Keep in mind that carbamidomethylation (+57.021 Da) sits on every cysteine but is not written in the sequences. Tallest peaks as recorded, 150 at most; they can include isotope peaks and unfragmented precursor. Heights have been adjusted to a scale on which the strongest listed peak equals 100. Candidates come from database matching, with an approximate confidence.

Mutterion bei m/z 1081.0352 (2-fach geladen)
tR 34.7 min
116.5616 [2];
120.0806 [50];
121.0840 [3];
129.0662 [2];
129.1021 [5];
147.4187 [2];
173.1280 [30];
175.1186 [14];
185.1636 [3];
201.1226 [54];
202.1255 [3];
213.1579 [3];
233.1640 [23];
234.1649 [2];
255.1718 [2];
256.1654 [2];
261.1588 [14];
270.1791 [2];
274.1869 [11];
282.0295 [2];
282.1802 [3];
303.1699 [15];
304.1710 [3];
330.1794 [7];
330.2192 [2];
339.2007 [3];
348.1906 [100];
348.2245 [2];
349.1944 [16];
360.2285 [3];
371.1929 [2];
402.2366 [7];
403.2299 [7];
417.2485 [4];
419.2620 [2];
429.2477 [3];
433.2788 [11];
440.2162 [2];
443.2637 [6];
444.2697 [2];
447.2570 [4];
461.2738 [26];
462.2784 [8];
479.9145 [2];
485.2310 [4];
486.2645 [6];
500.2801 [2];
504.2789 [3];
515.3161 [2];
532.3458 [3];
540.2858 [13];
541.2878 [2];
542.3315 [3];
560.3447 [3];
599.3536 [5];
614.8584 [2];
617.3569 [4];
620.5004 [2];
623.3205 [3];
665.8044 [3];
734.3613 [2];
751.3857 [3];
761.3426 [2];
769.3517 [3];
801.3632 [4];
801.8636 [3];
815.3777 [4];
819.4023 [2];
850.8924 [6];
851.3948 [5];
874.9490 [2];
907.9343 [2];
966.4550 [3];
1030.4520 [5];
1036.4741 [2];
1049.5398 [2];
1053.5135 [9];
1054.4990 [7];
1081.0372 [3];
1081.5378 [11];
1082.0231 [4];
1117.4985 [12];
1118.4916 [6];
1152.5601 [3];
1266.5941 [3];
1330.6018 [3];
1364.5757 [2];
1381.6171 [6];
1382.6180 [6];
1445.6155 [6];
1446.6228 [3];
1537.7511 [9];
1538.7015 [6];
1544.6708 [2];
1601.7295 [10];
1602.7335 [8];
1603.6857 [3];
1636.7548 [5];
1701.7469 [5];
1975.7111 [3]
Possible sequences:
1. SIFIVGVDNVSSQQM[+15.9949]HEVR: confident, 99%
Formula: C92H149N27O31S
Error: -3.5 ppm
Bond coverage: 14 of 18
Source protein: 60S acidic ribosomal protein P0 (DASC09_061210, A0AAV5QWH3)
Position in protein: 24-42
Stretches of unproven order: S1-I2, N9-V10, S12-Q13, Q14-M15
Fragment annotation: 348.1906 (b3), 201.1226 (b2), 120.0806 (imm F), 173.1280 (a2), 461.2738 (b4), 233.1640 (internal IF-CO), 349.1944 (b3 isotope), 261.1588 (internal IF), 175.1186 (y1), 540.2858 (y4), 1117.4985 (y9), 433.2788 (a4), 274.1869 (y2), 1601.7295 (y14), 1602.7335 (y14 isotope), 462.2784 (b4 isotope), 330.1794 (b3-H2O), 403.2299 (y3), 850.8924 (y15++), 1445.6155 (y12), 443.2637 (b4-H2O), 1030.4520 (y8), 851.3948 (y15++ isotope), 599.3536 (b6-H2O), 417.2485 (internal FIVG), 801.3632 (y14++), 617.3569 (b6), 815.3777 (y6), 1446.6228 (y12 isotope), 542.3315 (b5-H2O), 751.3857 (y6-CH4SO), 532.3458 (a5), 202.1255 (b2 isotope), 360.2285 (internal FIV), 121.0840 (imm F isotope), 1330.6018 (y11), 801.8636 (y14++ isotope), 665.8044 (y11++), 185.1636 (internal IV-CO), 560.3447 (b5), 213.1579 (internal IV), 1081.0372 (p++), 623.3205 (y5-CH4SO), 256.1654 (internal VGV), 371.1929 (internal VGVD), 444.2697 (b4-H2O isotope), 234.1649 (internal IF-CO isotope), 541.2878 (y4 isotope), 270.1791 (internal IVG)

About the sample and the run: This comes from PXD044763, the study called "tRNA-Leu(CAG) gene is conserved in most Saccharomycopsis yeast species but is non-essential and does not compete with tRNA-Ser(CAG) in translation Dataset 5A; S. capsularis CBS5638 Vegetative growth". The origin of the sample is Saccharomycopsis capsularis. Sample conditions: strain: CBS5638; material: cells; time: 3 days (vegetative growth); medium: YPD agar. Digestion enzyme: trypsin. Instrument and fragmentation method: Q Exactive, HCD.